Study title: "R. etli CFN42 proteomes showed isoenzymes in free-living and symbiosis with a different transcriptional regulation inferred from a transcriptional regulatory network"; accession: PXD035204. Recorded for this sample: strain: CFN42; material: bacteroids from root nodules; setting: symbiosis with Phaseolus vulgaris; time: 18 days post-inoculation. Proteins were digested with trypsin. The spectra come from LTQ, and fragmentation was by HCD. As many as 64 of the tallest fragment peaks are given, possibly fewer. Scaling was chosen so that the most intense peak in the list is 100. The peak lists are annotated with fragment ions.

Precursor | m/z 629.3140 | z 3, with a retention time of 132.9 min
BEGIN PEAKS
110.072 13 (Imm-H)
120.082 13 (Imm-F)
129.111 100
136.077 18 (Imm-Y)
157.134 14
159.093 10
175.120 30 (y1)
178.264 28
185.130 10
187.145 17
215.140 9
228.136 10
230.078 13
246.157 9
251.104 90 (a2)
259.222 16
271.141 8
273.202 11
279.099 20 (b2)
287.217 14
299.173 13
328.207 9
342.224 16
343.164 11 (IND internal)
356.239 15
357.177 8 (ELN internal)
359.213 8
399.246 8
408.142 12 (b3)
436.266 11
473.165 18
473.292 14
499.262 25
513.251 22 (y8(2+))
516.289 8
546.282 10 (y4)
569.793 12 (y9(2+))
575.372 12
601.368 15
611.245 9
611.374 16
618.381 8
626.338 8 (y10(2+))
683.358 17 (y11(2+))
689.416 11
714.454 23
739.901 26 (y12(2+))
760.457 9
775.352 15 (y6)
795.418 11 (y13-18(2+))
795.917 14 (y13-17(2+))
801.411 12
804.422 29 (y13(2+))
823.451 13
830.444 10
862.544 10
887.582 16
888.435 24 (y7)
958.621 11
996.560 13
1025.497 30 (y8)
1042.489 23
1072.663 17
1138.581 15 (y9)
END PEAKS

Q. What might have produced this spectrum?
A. DYELNILHINDFHSR (confident, 99%)